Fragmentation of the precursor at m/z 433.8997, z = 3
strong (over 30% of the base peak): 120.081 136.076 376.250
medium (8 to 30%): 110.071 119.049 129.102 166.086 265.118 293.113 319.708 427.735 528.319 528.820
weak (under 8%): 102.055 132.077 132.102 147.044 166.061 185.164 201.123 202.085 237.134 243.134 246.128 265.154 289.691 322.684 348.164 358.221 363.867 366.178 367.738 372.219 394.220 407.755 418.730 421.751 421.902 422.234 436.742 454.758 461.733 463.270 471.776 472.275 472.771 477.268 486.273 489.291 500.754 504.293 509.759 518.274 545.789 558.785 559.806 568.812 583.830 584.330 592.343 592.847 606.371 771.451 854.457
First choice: YEVHHQKLVF - confident, 99%
Modified residues: none
Mass error: +0.1 ppm
Bonds covered: 7 of 9
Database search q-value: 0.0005
Source protein: Amyloid-beta precursor protein (APP, P05067)
Position in protein: 681-690
Taxon: Homo sapiens
Observed mass: 1298.677 Da
Stretches of unproven order: H5-K7
Fragment annotation: 136.076 is imm Y, 120.081 is imm F, 166.086 is y1, 110.071 is imm H, 265.118 is a2, 293.113 is b2, 454.758 is y7^2, 265.154 is y2, 102.055 is imm E, 771.451 is y6, 518.274 is b8^2, 504.293 is y8^2, 568.812 is y9^2, 559.806 is y9-H2O^2, 509.759 is b8-NH3^2, 394.220 is HQK internal, 366.178 is EVH internal, 348.164 is EVH-H2O internal, 461.733 is b7^2

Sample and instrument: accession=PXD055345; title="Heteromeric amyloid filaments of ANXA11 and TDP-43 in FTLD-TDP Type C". Organism of origin: Homo sapiens. Sample conditions: material: prefrontal cortex, sarkosyl-insoluble filament extract; clinical group: FTLD-TDP type C; extract: sarkosyl-insoluble, chymotrypsin digest; fraction: 3. The digesting enzyme was chymotrypsin. The peptide ions were fragmented by HCD; the mass spectrometer was Q Exactive Plus.